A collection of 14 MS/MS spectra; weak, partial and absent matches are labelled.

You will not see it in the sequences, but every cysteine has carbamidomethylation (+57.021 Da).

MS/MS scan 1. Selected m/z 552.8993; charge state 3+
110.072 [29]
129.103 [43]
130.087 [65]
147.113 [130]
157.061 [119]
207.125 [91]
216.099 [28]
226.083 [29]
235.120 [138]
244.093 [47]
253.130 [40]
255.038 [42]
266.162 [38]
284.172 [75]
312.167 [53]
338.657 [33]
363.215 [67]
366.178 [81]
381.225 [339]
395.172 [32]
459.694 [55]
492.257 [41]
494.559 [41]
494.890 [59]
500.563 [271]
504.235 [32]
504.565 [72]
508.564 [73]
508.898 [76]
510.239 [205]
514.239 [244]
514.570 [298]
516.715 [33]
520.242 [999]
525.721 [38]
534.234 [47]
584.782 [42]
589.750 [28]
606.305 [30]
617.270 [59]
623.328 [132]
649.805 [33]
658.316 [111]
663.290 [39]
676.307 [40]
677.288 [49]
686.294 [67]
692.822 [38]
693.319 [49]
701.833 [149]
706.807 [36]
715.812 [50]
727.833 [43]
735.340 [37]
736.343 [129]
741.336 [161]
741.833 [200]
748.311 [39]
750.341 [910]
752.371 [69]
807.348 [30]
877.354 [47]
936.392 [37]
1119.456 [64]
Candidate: SS(+79.97)SFREMENQPHK
Reliability: 0.80
Other contenders: S(+79.97)SSFREMENQPHK (confidence 0.10); SSS(+79.97)FREMENQPHK (confidence 0.05)
These differ only in where the modification sits.
Ion assignments (first sequence):
- 110.072: immonium H
- 129.103: y1-H2O+
- 130.087: y1-NH3+
- 147.113: y1+
- 157.061: b2-H3PO4+
- 207.125: internal PH-CO
- 235.120: internal PH
- 244.093: b3-H3PO4+
- 255.038: b2+
- 266.162: y2-H2O+
- 284.172: y2+
- 312.167: y5++
- 338.657: b6-H3PO4++
- 363.215: y3-H2O+
- 381.225: y3+
- 492.257: y4-NH3+
- 520.242: p-H3PO4+++
- 525.721: b9-H3PO4++
- 584.782: y9++
- 589.750: b10-H3PO4++
- 606.305: y5-NH3+
- 623.328: y5+
- 649.805: y10-NH3++
- 658.316: y10++
- 676.307: b6-H3PO4+
- 692.822: y11-H2O++
- 693.319: y11-NH3++
- 701.833: y11++
- 706.807: b12-H3PO4++
- 735.340: y6-NH3+
- 736.343: y12-H3PO4++
- 752.371: y6+
- 807.348: b7-H3PO4+
- 936.392: b8-H3PO4+

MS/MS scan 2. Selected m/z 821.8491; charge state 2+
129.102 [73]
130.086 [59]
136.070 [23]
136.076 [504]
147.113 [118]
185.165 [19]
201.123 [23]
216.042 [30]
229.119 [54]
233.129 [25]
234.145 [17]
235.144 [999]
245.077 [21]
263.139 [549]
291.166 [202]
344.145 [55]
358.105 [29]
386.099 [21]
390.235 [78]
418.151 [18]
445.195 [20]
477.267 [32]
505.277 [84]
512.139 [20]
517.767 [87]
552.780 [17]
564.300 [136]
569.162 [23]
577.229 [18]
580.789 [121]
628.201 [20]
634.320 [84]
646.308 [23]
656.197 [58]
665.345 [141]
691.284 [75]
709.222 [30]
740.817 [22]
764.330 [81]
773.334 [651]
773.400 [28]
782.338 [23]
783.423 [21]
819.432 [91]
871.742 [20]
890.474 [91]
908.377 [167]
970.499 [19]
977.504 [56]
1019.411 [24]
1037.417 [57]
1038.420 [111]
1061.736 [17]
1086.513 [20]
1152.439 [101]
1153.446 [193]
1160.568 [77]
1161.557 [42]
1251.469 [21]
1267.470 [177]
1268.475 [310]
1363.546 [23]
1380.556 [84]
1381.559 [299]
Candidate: YVLDDEY(+79.97)TSSVGSK
Reliability: 0.99
Mods: phosphorylation on Y7
Mass error: +1.5 ppm
Share of listed intensity explained: 55%
Ion assignments:
- 129.102: y1-H2O+
- 130.086: y1-NH3+
- 136.076: immonium Y
- 147.113: y1+
- 201.123: internal LD-CO
- 216.042: immonium Y(ph)
- 229.119: internal LD
- 234.145: y2+
- 235.144: a2+
- 245.077: internal DE
- 263.139: b2+
- 291.166: y3+
- 344.145: internal LDD
- 390.235: y4+
- 477.267: y5+
- 564.300: y6+
- 665.345: y7+
- 908.377: y8+
- 1019.411: y9-H2O+
- 1037.417: y9+
- 1152.439: y10+
- 1267.470: y11+
- 1380.556: y12+

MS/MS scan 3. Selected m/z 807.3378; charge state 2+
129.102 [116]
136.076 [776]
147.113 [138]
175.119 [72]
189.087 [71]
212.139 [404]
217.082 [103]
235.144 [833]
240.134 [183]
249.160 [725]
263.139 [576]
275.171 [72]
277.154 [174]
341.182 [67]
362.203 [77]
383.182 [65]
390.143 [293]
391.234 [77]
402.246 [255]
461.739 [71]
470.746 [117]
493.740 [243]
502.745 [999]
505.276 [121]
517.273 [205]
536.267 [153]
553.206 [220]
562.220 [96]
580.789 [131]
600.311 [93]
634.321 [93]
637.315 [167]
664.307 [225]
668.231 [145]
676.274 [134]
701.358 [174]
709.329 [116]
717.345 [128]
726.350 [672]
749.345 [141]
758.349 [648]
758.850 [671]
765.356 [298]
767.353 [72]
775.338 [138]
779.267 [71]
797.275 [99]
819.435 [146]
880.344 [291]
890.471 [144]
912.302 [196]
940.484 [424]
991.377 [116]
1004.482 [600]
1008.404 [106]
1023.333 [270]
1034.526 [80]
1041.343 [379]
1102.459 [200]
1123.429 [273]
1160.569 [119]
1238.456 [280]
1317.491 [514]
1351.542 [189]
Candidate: YVLDDQY(+79.97)TSSSGAK
Reliability: 0.99
Mods: phosphorylation on Y7
Mass error: -2.9 ppm
Share of listed intensity explained: 36%
Ion assignments:
- 129.102: y1-H2O+
- 136.076: immonium Y
- 147.113: y1+
- 235.144: a2+
- 263.139: b2+
- 275.171: y3+
- 362.203: y4+
- 536.267: y6+
- 562.220: y10++
- 637.315: y7+
- 676.274: y12++
- 758.349: p-H3PO4++
- 758.850: p-H3PO4++ isotope
- 880.344: y8+
- 991.377: y9-NH3+
- 1008.404: y9+
- 1123.429: y10+
- 1238.456: y11+
- 1351.542: y12+

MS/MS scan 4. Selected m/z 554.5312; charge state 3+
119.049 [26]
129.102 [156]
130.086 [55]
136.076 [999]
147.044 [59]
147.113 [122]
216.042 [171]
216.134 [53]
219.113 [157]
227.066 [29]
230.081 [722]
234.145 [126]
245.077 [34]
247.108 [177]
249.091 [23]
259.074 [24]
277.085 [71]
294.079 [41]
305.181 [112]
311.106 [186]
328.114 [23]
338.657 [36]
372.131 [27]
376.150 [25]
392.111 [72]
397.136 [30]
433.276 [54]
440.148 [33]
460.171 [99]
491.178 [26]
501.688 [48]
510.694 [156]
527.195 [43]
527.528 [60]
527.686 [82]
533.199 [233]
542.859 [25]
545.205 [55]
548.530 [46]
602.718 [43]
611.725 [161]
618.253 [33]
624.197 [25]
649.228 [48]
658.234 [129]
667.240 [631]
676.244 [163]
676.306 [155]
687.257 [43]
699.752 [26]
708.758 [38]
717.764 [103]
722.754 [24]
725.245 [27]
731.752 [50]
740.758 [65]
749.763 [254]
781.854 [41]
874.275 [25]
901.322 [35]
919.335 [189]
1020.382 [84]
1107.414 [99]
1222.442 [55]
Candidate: YM(+15.99)EDSTY(+79.97)Y(+79.97)KASK
Reliability: 0.99
Mods: oxidation on M2, phosphorylation on Y7 and phosphorylation on Y8
Mass error: -3.1 ppm
Share of listed intensity explained: 76%
Ion assignments:
- 129.102: y1-H2O+
- 130.086: y1-NH3+
- 136.076: immonium Y
- 147.113: y1+
- 216.042: immonium Y(ph)
- 216.134: y2-H2O+
- 227.066: internal ED-H2O
- 234.145: y2+
- 245.077: internal ED
- 247.108: b2-CH4SO+
- 249.091: internal M(+15.99)E-CO
- 259.074: internal M(+15.99)E-H2O
- 277.085: internal M(+15.99)E
- 305.181: y3+
- 311.106: b2+
- 338.657: y5++
- 372.131: internal Y(+79.97)K
- 376.150: b3-CH4SO+
- 392.111: internal M(+15.99)ED
- 433.276: y4+
- 440.148: b3+
- 460.171: y6++
- 491.178: b4-CH4SO+
- 501.688: y7-H2O++
- 510.694: y7++
- 533.199: p-CH4SO+++
- 545.205: y8-H2O++
- 548.530: p-H2O+++
- 602.718: y9-H2O++
- 611.725: y9++
- 624.197: b5-H2O+
- 667.240: y10-H2O++
- 676.244: y10++
- 676.306: y5+
- 717.764: y11-CH4SO++
- 725.245: b6-H2O+
- 740.758: y11-H2O++
- 749.763: y11++
- 901.322: y6-H2O+
- 919.335: y6+
- 1020.382: y7+
- 1107.414: y8+
- 1222.442: y9+

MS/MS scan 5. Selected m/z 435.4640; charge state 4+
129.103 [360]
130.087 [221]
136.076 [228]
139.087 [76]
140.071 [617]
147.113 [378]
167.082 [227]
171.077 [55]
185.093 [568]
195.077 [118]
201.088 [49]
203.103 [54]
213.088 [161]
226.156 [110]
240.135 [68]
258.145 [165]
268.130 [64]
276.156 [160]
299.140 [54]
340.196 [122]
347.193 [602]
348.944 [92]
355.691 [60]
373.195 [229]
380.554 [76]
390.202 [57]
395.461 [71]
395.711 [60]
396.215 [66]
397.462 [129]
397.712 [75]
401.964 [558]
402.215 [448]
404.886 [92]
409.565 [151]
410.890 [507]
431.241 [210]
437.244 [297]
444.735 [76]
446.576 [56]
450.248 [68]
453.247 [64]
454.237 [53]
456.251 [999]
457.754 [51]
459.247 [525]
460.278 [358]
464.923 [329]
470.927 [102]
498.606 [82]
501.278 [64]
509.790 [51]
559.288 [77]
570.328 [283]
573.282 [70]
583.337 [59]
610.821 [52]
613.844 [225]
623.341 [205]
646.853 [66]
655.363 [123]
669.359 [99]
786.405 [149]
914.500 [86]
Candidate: ETTT(+79.97)SPKKYYLAEK
Reliability: 0.45
Other contenders: ETTTS(+79.97)PKKYYLAEK (confidence 0.35); ET(+79.97)TTSPKKYYLAEK (confidence 0.10); ETT(+79.97)TSPKKYYLAEK (confidence 0.05)
These differ only in where the modification sits.
Ion assignments (first sequence):
- 129.103: y1-H2O+
- 130.087: y1-NH3+
- 136.076: immonium Y
- 147.113: y1+
- 203.103: a2+
- 213.088: b2-H2O+
- 258.145: y2-H2O+
- 276.156: y2+
- 347.193: y3+
- 380.554: y9+++
- 409.565: y10+++
- 457.754: y7++
- 460.278: y4+
- 570.328: y9++
- 613.844: y10++
- 623.341: y5+
- 655.363: y11-H3PO4++
- 786.405: y6+
- 914.500: y7+

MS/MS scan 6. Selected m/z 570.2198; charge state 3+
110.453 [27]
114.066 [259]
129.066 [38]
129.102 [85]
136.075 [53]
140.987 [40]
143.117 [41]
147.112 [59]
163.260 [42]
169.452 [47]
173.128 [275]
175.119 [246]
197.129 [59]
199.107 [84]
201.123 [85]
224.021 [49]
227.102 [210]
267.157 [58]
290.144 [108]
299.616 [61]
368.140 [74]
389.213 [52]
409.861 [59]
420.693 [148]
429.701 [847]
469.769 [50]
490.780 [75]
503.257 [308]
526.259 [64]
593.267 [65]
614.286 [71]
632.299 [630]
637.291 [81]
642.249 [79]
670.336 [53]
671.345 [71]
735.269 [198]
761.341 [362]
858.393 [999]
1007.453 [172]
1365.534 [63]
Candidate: TVS(+79.97)T(+79.97)SSQPEENVDR
Reliability: 0.20
Other contenders: TVS(+79.97)TS(+79.97)SQPEENVDR (confidence 0.20); TVST(+79.97)S(+79.97)SQPEENVDR (confidence 0.15); TVS(+79.97)TSS(+79.97)QPEENVDR (confidence 0.10); anything else (confidence 0.35)
These differ only in where the modification sits.
Ion assignments (first sequence):
- 173.128: a2+
- 175.119: y1+
- 199.107: internal PE-CO
- 201.123: b2+
- 227.102: internal PE
- 290.144: y2+
- 389.213: y3+
- 420.693: y7-H2O++
- 429.701: y7++
- 503.257: y4+
- 614.286: y5-H2O+
- 632.299: y5+
- 761.341: y6+
- 858.393: y7+

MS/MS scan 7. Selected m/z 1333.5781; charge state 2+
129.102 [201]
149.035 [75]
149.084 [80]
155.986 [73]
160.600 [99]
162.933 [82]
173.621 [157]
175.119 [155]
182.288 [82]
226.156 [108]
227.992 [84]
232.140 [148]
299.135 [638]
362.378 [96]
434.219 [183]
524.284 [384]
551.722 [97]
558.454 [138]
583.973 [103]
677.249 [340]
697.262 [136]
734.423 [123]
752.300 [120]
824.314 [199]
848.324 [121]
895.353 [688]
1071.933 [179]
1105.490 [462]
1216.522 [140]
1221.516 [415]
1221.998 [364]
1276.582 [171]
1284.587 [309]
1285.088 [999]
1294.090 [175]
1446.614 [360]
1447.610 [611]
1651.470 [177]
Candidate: PKPSNPIY(+79.97)NEPDEPIAFY(+79.97)AMGR
Reliability: 0.98
Mods: phosphorylation on Y8 and phosphorylation on Y18
Mass error: +3.4 ppm
Share of listed intensity explained: 58%
Ion assignments:
- 175.119: y1+
- 226.156: b2+
- 232.140: y2+
- 299.135: internal PSN
- 434.219: y4+
- 524.284: b5+
- 677.249: y5+
- 697.262: internal PIY(+79.97)NE
- 734.423: b7+
- 752.300: internal PSNPIY(+79.97)
- 824.314: y6+
- 895.353: y7+
- 1071.933: y17++
- 1105.490: y9+
- 1216.522: y10-H2O+
- 1284.587: p-H3PO4++
- 1446.614: y12+
- 1447.610: y12+ isotope

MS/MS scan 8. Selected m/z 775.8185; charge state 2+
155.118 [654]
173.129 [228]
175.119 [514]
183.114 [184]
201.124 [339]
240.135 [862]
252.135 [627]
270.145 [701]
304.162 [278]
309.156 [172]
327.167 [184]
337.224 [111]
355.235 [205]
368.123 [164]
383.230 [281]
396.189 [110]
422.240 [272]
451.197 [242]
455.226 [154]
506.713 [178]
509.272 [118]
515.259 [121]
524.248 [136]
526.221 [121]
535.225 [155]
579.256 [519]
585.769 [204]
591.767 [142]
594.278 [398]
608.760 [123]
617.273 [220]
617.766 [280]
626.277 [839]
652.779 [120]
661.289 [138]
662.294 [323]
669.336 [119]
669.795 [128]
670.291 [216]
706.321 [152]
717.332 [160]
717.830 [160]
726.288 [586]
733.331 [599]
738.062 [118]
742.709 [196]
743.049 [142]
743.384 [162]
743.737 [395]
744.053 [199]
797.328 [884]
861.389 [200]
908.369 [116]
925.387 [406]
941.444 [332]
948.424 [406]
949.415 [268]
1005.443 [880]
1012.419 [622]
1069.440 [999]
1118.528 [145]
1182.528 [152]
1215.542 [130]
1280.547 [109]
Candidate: no confident match

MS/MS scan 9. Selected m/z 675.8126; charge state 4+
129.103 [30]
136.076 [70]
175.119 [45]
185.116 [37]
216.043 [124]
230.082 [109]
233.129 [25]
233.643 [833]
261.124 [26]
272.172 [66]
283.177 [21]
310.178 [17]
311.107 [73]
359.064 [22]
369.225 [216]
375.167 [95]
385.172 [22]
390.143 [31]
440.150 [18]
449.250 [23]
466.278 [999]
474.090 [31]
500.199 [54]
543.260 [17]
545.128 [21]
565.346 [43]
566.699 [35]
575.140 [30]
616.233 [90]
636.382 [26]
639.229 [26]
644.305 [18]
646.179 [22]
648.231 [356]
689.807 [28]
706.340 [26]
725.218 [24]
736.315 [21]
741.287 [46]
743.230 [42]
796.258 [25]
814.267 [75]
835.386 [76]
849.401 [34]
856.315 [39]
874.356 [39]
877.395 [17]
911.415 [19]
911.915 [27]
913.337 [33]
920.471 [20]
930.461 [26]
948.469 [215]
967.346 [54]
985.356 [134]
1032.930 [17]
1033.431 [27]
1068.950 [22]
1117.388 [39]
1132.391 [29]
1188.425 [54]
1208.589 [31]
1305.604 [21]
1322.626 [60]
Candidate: VKEEGYELPYNPATDDY(+79.97)AVPPPR
Reliability: 0.85
Other contenders: VKEEGYELPYNPAT(+79.97)DDYAVPPPR (confidence 0.15)
These differ only in where the modification sits.
Mods: phosphorylation on Y17
Mass error: +2.1 ppm
Share of listed intensity explained: 70%
Ion assignments (first sequence):
- 136.076: immonium Y
- 175.119: y1+
- 185.116: y3++
- 216.043: immonium Y(ph)
- 233.129: internal PY-CO
- 233.643: y4++
- 261.124: internal PY
- 272.172: y2+
- 283.177: y5++
- 359.064: internal DY(+79.97)
- 369.225: y3+
- 375.167: internal PYN
- 385.172: internal PATD
- 449.250: y4-NH3+
- 466.278: y4+
- 474.090: internal DDY(+79.97)
- 500.199: internal PATDD
- 543.260: internal PYNPA
- 545.128: internal DDY(+79.97)A
- 565.346: y5+
- 575.140: internal TDDY(+79.97)
- 636.382: y6+
- 644.305: internal PYNPAT
- 689.807: y12++
- 706.340: b6+
- 743.230: internal PATDDY(+79.97)
- 835.386: b7+
- 911.415: b16++
- 911.915: b16++ isotope
- 920.471: a8+
- 930.461: b8-H2O+
- 948.469: b8+
- 1032.930: b17++
- 1033.431: b17++ isotope
- 1208.589: b10+
- 1305.604: b11-NH3+
- 1322.626: b11+

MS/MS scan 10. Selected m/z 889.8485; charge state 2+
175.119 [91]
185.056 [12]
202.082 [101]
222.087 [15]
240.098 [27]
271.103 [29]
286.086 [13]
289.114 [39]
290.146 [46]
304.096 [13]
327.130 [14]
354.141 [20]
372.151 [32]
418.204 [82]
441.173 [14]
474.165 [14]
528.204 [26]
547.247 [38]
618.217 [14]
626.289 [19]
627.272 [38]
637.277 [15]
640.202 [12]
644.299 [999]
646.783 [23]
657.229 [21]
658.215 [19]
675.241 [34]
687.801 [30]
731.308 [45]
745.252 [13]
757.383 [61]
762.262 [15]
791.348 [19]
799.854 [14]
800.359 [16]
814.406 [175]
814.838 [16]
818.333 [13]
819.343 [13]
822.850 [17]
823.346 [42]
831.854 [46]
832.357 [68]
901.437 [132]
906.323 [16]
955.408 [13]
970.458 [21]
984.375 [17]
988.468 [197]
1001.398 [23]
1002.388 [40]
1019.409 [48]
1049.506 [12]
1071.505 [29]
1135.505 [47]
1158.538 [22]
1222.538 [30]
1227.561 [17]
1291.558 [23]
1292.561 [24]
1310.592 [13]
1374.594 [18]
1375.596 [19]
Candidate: SNST(+79.97)SSM(+15.99)SSGLPEQDR
Reliability: 0.55
Other contenders: SNSTS(+79.97)SM(+15.99)SSGLPEQDR (confidence 0.30); SNS(+79.97)TSSM(+15.99)SSGLPEQDR (confidence 0.10)
These differ only in where the modification sits.
Ion assignments (first sequence):
- 175.119: y1+
- 185.056: b2-NH3+
- 202.082: b2+
- 271.103: b3-H2O+
- 289.114: b3+
- 290.146: y2+
- 372.151: b4-H3PO4+
- 418.204: y3+
- 547.247: y4+
- 626.289: y5-H2O+
- 627.272: y5-NH3+
- 644.299: y5+
- 757.383: y6+
- 814.406: y7+
- 901.437: y8+
- 970.458: y9-H2O+
- 988.468: y9+
- 1071.505: y10-CH4SO+
- 1135.505: y10+
- 1158.538: y11-CH4SO+
- 1222.538: y11+
- 1291.558: y12-H2O+
- 1292.561: y12-H2O+ isotope

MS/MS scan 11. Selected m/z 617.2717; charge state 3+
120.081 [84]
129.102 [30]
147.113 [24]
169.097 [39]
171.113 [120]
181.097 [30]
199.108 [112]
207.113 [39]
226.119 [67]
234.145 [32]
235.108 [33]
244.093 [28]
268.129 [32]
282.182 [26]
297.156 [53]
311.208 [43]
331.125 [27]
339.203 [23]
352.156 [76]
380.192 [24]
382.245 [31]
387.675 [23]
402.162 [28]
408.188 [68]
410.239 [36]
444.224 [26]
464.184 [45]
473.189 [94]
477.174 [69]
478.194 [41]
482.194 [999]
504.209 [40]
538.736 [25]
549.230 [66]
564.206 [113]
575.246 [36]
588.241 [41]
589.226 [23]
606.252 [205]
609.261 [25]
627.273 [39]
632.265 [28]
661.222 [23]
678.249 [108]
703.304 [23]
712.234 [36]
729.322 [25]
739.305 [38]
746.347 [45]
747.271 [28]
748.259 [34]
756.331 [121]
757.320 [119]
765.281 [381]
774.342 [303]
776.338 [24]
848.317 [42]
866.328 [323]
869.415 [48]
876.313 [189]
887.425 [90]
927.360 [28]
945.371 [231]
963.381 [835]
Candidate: FSDQAGPAIPTSNSY(+79.97)SK
Reliability: 0.99
Mods: phosphorylation on Y15
Mass error: +0.1 ppm
Share of listed intensity explained: 85%
Ion assignments:
- 120.081: immonium F
- 129.102: y1-H2O+
- 147.113: y1+
- 169.097: internal PA
- 171.113: internal PT-CO
- 181.097: internal PT-H2O
- 199.108: internal PT
- 207.113: a2+
- 226.119: internal AGP
- 234.145: y2+
- 235.108: b2+
- 244.093: internal DQ
- 282.182: internal PAI
- 297.156: internal AGPA
- 331.125: internal SDQ
- 339.203: internal GPAI
- 402.162: internal SDQA
- 473.189: y8-H2O++
- 477.174: y3+
- 478.194: b4+
- 482.194: y8++
- 538.736: y9++
- 549.230: b5+
- 564.206: y4+
- 588.241: b6-H2O+
- 589.226: b6-NH3+
- 606.252: b6+
- 661.222: y5-NH3+
- 678.249: y5+
- 703.304: b7+
- 746.347: a8+
- 747.271: y6-H2O+
- 748.259: y6-NH3+
- 756.331: b8-H2O+
- 757.320: b8-NH3+
- 765.281: y6+
- 774.342: b8+
- 848.317: y7-H2O+
- 866.328: y7+
- 869.415: b9-H2O+
- 887.425: b9+
- 945.371: y8-H2O+
- 963.381: y8+

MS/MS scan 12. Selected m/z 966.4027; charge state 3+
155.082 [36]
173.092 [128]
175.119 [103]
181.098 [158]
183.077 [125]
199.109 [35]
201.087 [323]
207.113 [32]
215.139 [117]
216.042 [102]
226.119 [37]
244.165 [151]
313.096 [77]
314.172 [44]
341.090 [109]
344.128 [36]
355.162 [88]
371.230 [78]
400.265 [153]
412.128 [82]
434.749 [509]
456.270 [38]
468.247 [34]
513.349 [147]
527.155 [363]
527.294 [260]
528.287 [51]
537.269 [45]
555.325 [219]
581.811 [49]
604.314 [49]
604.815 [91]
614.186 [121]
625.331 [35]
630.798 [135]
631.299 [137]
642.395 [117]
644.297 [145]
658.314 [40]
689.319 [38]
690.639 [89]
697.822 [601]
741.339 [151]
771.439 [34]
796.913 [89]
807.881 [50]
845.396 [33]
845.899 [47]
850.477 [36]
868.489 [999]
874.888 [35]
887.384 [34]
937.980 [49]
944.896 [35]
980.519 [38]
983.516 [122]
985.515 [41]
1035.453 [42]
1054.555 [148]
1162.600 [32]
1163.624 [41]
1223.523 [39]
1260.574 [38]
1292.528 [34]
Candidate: none found

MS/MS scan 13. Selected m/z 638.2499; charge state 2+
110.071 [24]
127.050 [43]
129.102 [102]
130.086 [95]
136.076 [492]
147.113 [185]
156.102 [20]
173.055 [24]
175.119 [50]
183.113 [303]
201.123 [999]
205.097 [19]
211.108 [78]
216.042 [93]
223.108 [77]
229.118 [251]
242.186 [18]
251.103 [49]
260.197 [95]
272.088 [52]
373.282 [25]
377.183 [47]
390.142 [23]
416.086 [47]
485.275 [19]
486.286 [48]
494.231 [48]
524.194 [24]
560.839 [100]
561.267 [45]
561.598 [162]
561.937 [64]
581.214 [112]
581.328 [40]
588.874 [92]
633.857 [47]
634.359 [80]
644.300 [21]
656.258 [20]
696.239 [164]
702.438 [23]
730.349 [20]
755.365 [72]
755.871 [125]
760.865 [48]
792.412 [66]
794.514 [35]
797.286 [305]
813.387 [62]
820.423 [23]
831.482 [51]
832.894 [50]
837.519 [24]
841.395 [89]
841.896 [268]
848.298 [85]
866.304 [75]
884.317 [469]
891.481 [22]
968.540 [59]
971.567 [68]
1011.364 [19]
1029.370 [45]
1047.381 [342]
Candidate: DIYSTDY(+79.97)YR
Reliability: 0.55
Other contenders: DIYSTDYY(+79.97)R (confidence 0.40)
These differ only in where the modification sits.
Ion assignments (first sequence):
- 136.076: immonium Y
- 175.119: y1+
- 201.123: a2+
- 211.108: b2-H2O+
- 216.042: immonium Y(ph)
- 223.108: internal YS-CO
- 229.118: b2+
- 251.103: internal YS
- 390.142: y5-H2O++
- 524.194: y7++
- 581.214: y3+
- 696.239: y4+
- 797.286: y5+
- 866.304: y6-H2O+
- 884.317: y6+
- 1029.370: y7-H2O+
- 1047.381: y7+

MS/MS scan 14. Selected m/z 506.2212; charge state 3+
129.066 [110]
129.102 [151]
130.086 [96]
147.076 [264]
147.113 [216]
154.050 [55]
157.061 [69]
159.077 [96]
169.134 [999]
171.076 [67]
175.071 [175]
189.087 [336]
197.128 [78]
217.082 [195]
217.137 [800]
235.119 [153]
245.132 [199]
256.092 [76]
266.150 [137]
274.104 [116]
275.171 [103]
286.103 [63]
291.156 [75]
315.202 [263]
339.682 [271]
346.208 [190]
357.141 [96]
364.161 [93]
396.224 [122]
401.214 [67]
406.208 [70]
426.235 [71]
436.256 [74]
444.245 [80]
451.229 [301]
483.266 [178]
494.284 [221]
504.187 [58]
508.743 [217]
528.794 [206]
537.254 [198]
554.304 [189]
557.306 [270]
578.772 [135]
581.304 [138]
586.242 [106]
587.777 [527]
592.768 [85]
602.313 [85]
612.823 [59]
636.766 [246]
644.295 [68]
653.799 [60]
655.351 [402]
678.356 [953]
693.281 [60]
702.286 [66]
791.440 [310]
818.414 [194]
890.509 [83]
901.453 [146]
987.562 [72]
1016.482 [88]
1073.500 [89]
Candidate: LMTGDT(+79.97)YTAHAGAK
Reliability: 0.99
Mods: phosphorylation on T6
Mass error: -0.7 ppm
Share of listed intensity explained: 39%
Ion assignments:
- 129.102: y1-H2O+
- 130.086: y1-NH3+
- 147.113: y1+
- 217.137: a2+
- 245.132: b2+
- 256.092: internal TGD-H2O
- 274.104: internal TGD
- 275.171: y3+
- 346.208: y4+
- 451.229: y9-H3PO4++
- 483.266: y5+
- 508.743: y10-H3PO4++
- 554.304: y6+
- 587.777: y12-H3PO4++
- 636.766: y12++
- 655.351: y7+
- 693.281: y13-H2O++
- 702.286: y13++
- 818.414: y8+
- 901.453: y9-H3PO4+
- 1016.482: y10-H3PO4+

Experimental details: No biological sample was used; the peptides were synthesised.